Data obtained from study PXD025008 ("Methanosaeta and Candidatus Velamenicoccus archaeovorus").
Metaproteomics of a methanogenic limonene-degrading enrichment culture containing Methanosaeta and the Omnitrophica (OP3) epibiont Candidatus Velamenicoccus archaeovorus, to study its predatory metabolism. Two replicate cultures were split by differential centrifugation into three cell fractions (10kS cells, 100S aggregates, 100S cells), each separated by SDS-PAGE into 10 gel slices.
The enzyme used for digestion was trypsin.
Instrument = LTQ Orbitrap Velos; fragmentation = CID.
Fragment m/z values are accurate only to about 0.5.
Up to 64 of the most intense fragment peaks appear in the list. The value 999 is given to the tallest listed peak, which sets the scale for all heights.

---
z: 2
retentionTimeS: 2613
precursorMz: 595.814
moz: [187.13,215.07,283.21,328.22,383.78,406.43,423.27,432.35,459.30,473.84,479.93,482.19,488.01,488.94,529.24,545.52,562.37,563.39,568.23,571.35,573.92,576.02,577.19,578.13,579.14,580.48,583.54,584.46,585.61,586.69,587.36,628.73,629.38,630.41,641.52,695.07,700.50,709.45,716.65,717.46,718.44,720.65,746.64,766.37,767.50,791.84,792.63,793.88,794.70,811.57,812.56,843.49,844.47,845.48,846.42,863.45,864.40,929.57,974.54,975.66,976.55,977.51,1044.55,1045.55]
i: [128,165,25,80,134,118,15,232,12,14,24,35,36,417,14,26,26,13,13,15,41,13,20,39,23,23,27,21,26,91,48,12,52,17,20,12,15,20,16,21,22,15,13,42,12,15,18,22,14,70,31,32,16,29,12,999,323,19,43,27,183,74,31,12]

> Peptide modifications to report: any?
Nope.

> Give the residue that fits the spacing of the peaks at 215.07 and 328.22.
A residue mass of 113.08, that of leucine or isoleucine (L/I), matches the observed gap of 113.15.

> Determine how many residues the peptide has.
Number of residues: 10.

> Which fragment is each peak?
482.19 -> y4; 629.38 -> y5 +F; 863.45 -> y7 +PH; 432.35 -> y7++; 976.55 -> y8 +L; 488.94 -> y8++; 215.07 -> b2 +TL; 328.22 -> b3 +L; 562.37 -> b5 +PH; 709.45 -> b6 +F; 1044.55 -> b9 +GYD; 845.48 -> y7-H2O; 187.13 -> a2; 383.78 -> y6++ or b7++; 586.69 -> precursor-H2O++; 563.39 -> b5 iso1; 630.41 -> y5 iso1; 864.40 -> y7 iso1; 977.51 -> y8 iso1; 1045.55 -> b9 iso1

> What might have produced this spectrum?
TLLPHFGYDK (secure)

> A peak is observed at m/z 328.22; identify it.
The peak at m/z 328.22 belongs to b3, i.e. the first 3 residues (TLL), charge 1+.

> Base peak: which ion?
The annotation at m/z 863.45 is y7, which stands for the last 7 residues (PHFGYDK), charge 1+.

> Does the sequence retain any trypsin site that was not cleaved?
Missed sites: 0.

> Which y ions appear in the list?
y4, y5, y7 and y8.